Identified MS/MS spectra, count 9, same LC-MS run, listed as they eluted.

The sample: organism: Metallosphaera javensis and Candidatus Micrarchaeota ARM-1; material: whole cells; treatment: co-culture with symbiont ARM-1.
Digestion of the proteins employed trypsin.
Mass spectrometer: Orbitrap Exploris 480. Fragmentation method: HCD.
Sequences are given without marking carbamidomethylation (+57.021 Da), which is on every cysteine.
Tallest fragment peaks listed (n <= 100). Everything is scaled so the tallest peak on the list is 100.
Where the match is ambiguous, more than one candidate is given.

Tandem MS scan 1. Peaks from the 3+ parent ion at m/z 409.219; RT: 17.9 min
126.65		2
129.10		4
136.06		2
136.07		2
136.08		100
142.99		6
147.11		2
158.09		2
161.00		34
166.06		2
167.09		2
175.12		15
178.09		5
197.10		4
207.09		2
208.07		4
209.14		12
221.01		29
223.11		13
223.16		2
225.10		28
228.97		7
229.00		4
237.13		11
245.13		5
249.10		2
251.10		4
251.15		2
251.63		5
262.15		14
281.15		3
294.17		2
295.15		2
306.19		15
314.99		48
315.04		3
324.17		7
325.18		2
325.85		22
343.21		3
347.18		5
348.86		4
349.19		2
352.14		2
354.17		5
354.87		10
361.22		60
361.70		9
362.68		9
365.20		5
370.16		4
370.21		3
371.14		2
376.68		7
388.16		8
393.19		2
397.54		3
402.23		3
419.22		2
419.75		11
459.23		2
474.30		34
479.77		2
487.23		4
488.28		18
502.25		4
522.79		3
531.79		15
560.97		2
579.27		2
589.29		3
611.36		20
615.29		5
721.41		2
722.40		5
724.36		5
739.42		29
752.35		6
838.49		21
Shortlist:
1. YSHVQHIVSR - 99%
Order taken from the database: none
Matched peaks: 136.08 [imm Y], 361.22 [y3+], 474.30 [y4+], 739.42 [y6+], 225.10 [int. SH], 325.85 [y8+++], 838.49 [y7+], 611.36 [y5+], 488.28 [y8++], 306.19 [y5++], 531.79 [y9++], 175.12 [y1+], 262.15 [y2+], 223.11 [a2+], 209.14 [int. HV-CO], 419.75 [y7++], 237.13 [int. HV], 354.87 [y9+++], 361.70 [y6-NH3++], 388.16 [b3+], 324.17 [int. SHV], 376.68 [b6++], 752.35 [b6+], 245.13 [y2-NH3+], 615.29 [b5+], 722.40 [y6-NH3+], 365.20 [int. HVQ], 724.36 [a6+], 502.25 [int. HVQH], 251.10 [b2+], 487.23 [b4+], 197.10 [int. SH-CO], 370.16 [b3-H2O+], 370.21 [y6++], 522.79 [y9-H2O++], 343.21 [y3-H2O+], 721.41 [y6-H2O+], 207.09 [int. SH-H2O], 158.09 [y1-NH3+], 459.23 [a4+], 251.15 [int. HI]

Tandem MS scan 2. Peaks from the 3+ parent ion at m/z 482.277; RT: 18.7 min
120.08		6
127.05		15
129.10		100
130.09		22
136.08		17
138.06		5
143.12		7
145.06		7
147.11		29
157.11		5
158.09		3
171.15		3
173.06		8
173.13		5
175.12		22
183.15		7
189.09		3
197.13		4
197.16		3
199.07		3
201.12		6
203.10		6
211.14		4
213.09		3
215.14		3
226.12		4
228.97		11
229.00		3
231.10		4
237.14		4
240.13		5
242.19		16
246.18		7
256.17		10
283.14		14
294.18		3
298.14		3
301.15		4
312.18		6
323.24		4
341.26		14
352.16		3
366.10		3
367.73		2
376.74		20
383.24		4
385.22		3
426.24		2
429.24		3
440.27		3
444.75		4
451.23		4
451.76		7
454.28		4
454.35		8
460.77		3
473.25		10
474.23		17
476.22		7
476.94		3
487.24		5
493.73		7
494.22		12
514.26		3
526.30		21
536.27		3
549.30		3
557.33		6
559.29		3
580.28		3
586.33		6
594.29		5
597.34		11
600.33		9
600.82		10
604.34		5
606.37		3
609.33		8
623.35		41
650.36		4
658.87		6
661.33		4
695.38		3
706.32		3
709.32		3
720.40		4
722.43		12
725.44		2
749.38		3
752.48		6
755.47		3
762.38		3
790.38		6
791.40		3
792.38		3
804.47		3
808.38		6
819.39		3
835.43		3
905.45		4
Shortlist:
1. KVLSEYKDVHVK - 99%
Order taken from the database: S4-E5, D8-V9
Matched peaks: 129.10 [y1-H2O+], 147.11 [y1+], 130.09 [y1-NH3+], 136.08 [imm Y], 341.26 [b3+], 597.34 [y5+], 600.82 [y10-NH3++], 473.25 [b8-H2O++], 600.33 [b10++], 609.33 [y10++], 246.18 [y2+], 658.87 [y11++], 557.33 [b5+], 323.24 [b3-H2O+], 444.75 [y7++], 383.24 [y3+], 720.40 [b6+], 211.14 [b2-NH3+], 650.36 [y11-NH3++], 352.16 [int. DVH], 725.44 [y6+]

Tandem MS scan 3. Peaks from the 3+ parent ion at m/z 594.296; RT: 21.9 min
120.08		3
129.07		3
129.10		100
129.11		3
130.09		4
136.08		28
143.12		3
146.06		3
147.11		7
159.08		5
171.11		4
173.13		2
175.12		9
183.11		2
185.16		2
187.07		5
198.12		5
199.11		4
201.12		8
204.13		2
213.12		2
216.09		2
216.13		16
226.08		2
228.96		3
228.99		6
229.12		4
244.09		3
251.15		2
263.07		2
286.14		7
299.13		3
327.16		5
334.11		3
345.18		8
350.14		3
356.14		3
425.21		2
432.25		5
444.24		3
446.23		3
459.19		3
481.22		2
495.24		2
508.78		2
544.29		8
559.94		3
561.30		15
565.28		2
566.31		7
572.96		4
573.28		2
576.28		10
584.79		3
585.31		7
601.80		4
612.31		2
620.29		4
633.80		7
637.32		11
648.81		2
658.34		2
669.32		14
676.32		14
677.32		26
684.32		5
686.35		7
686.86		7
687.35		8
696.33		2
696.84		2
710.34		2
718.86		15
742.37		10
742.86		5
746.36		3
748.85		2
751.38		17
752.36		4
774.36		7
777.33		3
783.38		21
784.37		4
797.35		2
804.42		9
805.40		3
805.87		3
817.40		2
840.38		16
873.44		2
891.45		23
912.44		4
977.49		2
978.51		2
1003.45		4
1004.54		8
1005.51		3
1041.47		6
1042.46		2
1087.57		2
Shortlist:
1. SKEVADM(ox)ISKDEGTVR - 99%
Order taken from the database: S1-K2, G13-V15
Matched peaks: 891.45 [y8+], 783.38 [y14++], 751.38 [y14-CH4SO++], 216.13 [b2+], 561.30 [y5+], 718.86 [y13++], 669.32 [y12++], 676.32 [y6+], 637.32 [y12-CH4SO++], 576.28 [y10++], 175.12 [y1+], 804.42 [y7+], 345.18 [b3+], 544.29 [y10-CH4SO++], 1004.54 [y9+], 687.35 [y13-CH4SO++ 13C], 774.36 [y14-H2O++], 686.86 [y13-CH4SO++], 633.80 [y11++], 286.14 [int. VAD], 432.25 [y4+], 198.12 [b2-H2O+], 327.16 [b3-H2O+], 601.80 [b11-H2O++], 199.11 [b2-NH3+], 446.23 [y8++], 334.11 [int. ADM(ox)], 444.24 [b4+], 129.11 [imm R], 777.33 [b7+], 873.44 [y8-H2O+], 710.34 [y13-NH3++], 1087.57 [y10-CH4SO+]

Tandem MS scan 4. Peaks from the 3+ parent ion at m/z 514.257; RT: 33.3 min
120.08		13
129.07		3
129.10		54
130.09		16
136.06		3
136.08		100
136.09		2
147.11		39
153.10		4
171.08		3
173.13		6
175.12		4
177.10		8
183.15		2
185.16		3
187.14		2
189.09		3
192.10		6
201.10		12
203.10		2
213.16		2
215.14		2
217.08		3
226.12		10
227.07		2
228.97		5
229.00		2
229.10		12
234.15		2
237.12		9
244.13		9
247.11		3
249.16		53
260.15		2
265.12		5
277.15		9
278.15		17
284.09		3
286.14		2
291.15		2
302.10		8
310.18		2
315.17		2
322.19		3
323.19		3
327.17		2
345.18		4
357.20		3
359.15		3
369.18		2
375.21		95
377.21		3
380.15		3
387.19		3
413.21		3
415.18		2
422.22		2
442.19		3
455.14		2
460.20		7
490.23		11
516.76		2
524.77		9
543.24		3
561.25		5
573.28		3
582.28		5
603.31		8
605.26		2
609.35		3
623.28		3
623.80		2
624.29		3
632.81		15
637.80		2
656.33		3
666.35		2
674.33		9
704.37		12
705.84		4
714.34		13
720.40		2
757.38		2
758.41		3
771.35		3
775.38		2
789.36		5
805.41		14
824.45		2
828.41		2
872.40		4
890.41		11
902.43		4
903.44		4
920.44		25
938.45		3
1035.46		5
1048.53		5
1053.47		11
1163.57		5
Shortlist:
1. IYTDKDTTLDPMK - 99%
Order taken from the database: none
Matched peaks: 136.08 [imm Y], 375.21 [y3+], 129.10 [y1-H2O+], 249.16 [a2+], 147.11 [y1+], 920.44 [y8+], 278.15 [y2+], 130.09 [y1-NH3+], 632.81 [y11++], 805.41 [y7+], 714.34 [y12++], 201.10 [int. PM-CO], 229.10 [int. PM], 704.37 [y6+], 490.23 [y4+], 277.15 [b2+], 237.12 [int. YT-CO], 244.13 [int. DK], 524.77 [y9++], 603.31 [y5+], 460.20 [int. TDKD], 582.28 [y10++], 1163.57 [y10+], 265.12 [int. YT], 1048.53 [y9+], 903.44 [y8-H2O+ 13C], 902.43 [y8-H2O+], 345.18 [int. TDK], 217.08 [int. TD], 247.11 [int. YT-H2O], 357.20 [y3-H2O+], 573.28 [y10-H2O++], 938.45 [b8+], 624.29 [y11-NH3++], 359.15 [int. DKD], 380.15 [int. YTD], 189.09 [int. TD-CO], 327.17 [int. TDK-H2O], 187.14 [int. TL-CO], 215.14 [int. TL], 203.10 [int. TT], 623.80 [b11-NH3++]

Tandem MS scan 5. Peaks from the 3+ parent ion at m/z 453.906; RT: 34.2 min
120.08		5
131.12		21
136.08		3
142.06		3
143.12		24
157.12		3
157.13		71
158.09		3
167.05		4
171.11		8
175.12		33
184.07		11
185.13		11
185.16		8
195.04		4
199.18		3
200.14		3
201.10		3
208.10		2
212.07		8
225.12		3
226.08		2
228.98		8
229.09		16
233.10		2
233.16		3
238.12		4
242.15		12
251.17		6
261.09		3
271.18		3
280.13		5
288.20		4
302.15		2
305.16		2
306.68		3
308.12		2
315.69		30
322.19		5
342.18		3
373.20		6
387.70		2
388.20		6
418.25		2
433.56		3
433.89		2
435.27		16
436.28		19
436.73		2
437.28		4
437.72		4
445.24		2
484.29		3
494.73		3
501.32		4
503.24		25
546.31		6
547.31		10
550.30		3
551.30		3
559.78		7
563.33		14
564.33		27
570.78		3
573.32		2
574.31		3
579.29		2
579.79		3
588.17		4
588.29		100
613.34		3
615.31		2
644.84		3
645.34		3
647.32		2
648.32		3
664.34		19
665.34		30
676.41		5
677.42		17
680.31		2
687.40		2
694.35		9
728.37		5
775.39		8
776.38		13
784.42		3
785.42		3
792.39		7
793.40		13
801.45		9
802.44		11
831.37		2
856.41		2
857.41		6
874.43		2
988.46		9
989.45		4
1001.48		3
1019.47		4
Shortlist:
1. AIGIMEDEGLRR - 98%
Order taken from the database: G9-R11
Matched peaks: 588.29 [y10++], 157.13 [a2+], 175.12 [y1+], 315.69 [y5++], 503.24 [y8++], 143.12 [int. IG-CO], 242.15 [b3+], 185.13 [b2+], 988.46 [y8-NH3+], 171.11 [int. IG], 559.78 [y9++], 251.17 [y4++], 373.20 [y6++], 857.41 [y7-NH3+], 728.37 [y6-NH3+], 437.72 [y7++], 501.32 [y4+], 158.09 [y1-NH3+], 645.34 [y11++ 13C], 261.09 [int. ME], 644.84 [y11++], 494.73 [y8-NH3++], 613.34 [y5-NH3+], 484.29 [y4-NH3+], 306.68 [y5-H2O++], 579.79 [y10-H2O++ 13C], 579.29 [y10-H2O++], 874.43 [y7+], 615.31 [b6+], 302.15 [int. GIM]

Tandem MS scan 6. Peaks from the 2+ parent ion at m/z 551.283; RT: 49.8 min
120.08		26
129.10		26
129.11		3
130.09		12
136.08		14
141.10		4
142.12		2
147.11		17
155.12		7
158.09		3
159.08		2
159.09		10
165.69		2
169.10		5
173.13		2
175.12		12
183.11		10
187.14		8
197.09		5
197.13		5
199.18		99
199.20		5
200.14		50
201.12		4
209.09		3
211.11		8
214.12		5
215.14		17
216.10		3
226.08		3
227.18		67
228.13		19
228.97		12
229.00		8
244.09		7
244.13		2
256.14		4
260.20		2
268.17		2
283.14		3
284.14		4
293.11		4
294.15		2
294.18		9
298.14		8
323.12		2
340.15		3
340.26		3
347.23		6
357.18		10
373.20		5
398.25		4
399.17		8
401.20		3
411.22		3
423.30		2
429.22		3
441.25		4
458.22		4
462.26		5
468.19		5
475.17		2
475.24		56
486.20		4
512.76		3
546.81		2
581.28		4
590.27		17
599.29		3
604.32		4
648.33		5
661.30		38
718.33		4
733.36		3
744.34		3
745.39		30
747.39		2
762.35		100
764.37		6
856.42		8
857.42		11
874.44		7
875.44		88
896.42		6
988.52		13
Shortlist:
1. NLEPWDSLK - 99%
Order taken from the database: N1-L2
Matched peaks: 200.14 [a2+], 745.39 [y6+], 129.10 [y1-H2O+], 228.13 [b2+], 147.11 [y1+], 130.09 [y1-NH3+], 857.42 [y7-NH3+], 159.09 [imm W], 357.18 [b3+], 856.42 [y7-H2O+], 211.11 [b2-NH3+], 399.17 [int. PWD], 874.44 [y7+], 347.23 [y3+], 373.20 [y6++], 462.26 [y4+], 648.33 [y5+], 486.20 [int. PWDS], 340.15 [b3-NH3+], 260.20 [y2+]
Likely co-fragmented peptide: VNELGDKYEYFFK (3+), giving 214.12 [b2+], 294.18 [y2+], 441.25 [y3+], 604.32 [y4+], 733.36 [y5+], 896.42 [y6+]

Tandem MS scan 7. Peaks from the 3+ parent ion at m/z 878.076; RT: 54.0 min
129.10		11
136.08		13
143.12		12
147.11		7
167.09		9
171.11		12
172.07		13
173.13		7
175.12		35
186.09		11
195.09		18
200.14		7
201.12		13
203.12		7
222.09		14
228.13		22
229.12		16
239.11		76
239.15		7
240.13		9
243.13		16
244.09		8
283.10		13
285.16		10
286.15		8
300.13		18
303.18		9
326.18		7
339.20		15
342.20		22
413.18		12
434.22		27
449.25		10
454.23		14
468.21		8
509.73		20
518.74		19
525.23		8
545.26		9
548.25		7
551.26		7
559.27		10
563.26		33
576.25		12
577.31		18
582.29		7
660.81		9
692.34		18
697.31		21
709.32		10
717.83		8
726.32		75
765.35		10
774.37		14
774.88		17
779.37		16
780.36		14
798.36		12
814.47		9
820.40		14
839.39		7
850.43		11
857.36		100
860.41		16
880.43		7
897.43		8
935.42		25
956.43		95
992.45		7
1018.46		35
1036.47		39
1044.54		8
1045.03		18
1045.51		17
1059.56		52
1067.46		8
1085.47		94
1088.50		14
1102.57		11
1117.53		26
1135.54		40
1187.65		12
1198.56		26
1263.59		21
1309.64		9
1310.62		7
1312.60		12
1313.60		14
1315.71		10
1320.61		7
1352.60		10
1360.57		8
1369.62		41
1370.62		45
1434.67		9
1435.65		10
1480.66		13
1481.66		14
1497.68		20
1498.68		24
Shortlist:
1. THPLQDQDTVQGNLEVMYEMQR - 99%
Order taken from the database: T1-H2, P3-L4
Matched peaks: 857.36 [y6+], 956.43 [y7+], 1085.47 [y8+], 239.11 [b2+], 726.32 [y5+], 1370.62 [y11+ 13C], 1369.62 [y11+], 1135.54 [b10+], 1036.47 [b9+], 175.12 [y1+], 1018.46 [b9-H2O+], 563.26 [y4+], 434.22 [y3+], 1198.56 [y9+], 1117.53 [b10-H2O+], 935.42 [b8+], 1498.68 [y12+ 13C], 228.13 [int. VQ], 342.20 [int. LEV], 697.31 [int. PLQDQD], 1263.59 [b11+], 1497.68 [y12+], 509.73 [b9-H2O++], 518.74 [b9++], 577.31 [b5+], 300.13 [int. QGN], 692.34 [b6+], 774.88 [b14++ 13C], 243.13 [int. LE], 229.12 [int. EV], 339.20 [int. PLQ], 454.23 [int. PLQD], 1481.66 [y12-NH3+ 13C], 774.37 [b14++], 1313.60 [y10+ 13C], 820.40 [b7+], 201.12 [int. TV], 136.08 [imm Y], 172.07 [int. GN], 1480.66 [y12-NH3+], 1312.60 [y10+], 186.09 [int. QG], 1352.60 [y11-NH3+], 709.32 [b13-NH3++], 559.27 [b10-H2O++], 449.25 [b4+], 1434.67 [b13+], 660.81 [b12++], 303.18 [y2+], 1067.46 [y8-H2O+], 468.21 [b8++], 286.15 [y2-NH3+], 717.83 [b13++], 244.09 [int. QD], 1320.61 [b12+], 200.14 [int. VQ-CO], 582.29 [int. PLQDQ], 173.13 [int. TV-CO]

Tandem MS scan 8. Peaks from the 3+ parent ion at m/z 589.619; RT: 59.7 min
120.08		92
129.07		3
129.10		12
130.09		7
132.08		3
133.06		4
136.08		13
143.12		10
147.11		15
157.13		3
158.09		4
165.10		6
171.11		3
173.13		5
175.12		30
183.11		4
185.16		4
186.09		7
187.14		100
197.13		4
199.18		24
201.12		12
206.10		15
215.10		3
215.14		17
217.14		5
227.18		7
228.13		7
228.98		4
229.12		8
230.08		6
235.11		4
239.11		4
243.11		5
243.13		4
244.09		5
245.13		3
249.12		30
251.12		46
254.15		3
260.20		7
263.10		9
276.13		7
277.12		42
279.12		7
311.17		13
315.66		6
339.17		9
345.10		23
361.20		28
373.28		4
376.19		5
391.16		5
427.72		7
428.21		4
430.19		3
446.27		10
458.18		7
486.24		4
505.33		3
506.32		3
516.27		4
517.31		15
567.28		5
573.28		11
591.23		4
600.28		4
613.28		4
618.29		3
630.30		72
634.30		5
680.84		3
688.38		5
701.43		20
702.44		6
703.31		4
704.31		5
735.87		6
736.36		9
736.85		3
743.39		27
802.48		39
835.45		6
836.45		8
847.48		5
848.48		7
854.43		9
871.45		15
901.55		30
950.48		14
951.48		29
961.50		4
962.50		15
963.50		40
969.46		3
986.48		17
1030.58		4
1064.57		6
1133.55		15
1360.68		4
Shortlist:
1. MFQGGIFDQLGGGFHR - 99%
Order taken from the database: M1-F2, G4-I6, G13-H15
Matched peaks: 120.08 [imm F], 251.12 [a2+], 175.12 [y1+], 743.39 [y7+], 986.48 [y9+], 1133.55 [y10+], 871.45 [y8+], 854.43 [y8-NH3+], 736.36 [y14-NH3++], 279.12 [b2+], 228.13 [int. GGI], 427.72 [y8-NH3++], 735.87 [y14-H2O++], 315.66 [y6++], 376.19 [int. IFD], 634.30 [b6+], 391.16 [int. FDQ], 243.11 [int. QGG], 567.28 [y10++], 613.28 [y6-NH3+], 516.27 [y4+], 1360.68 [y13+], 158.09 [y1-NH3+], 969.46 [y9-NH3+], 680.84 [y13++]

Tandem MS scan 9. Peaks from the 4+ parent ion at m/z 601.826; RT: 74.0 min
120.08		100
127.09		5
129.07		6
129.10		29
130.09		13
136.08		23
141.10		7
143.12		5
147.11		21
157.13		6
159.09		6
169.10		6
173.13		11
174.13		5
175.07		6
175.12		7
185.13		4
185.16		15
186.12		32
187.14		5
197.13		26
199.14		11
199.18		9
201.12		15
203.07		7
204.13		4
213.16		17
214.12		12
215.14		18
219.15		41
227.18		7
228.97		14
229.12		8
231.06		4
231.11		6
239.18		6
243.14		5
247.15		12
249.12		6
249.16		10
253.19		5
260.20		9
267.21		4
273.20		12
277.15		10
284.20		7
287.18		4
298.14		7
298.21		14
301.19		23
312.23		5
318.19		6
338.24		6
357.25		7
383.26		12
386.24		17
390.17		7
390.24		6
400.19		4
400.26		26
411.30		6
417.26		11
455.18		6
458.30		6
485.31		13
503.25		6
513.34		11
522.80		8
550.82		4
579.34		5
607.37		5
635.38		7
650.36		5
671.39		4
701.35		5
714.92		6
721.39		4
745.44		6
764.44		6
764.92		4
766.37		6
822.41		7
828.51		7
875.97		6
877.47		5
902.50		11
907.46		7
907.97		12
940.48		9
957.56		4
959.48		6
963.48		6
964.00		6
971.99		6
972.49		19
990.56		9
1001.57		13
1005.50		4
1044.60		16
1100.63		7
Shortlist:
1. EIDDFEKVSALLSEELKTPIK - 99%
Order taken from the database: E1-I2, D3-V8, S9-L11, E15-K17
Matched peaks: 120.08 [imm F], 129.10 [y1-H2O+], 147.11 [y1+], 215.14 [a2+], 386.24 [int. KVSA], 1044.60 [y9+], 298.21 [int. ALL], 130.09 [y1-NH3+], 260.20 [y2+], 522.80 [y9++], 828.51 [y7+], 357.25 [y3+], 714.92 [y13++], 455.18 [b4-H2O+], 458.30 [y4+], 579.34 [y10++], 243.14 [b2+], 721.39 [y19+++], 957.56 [y8+]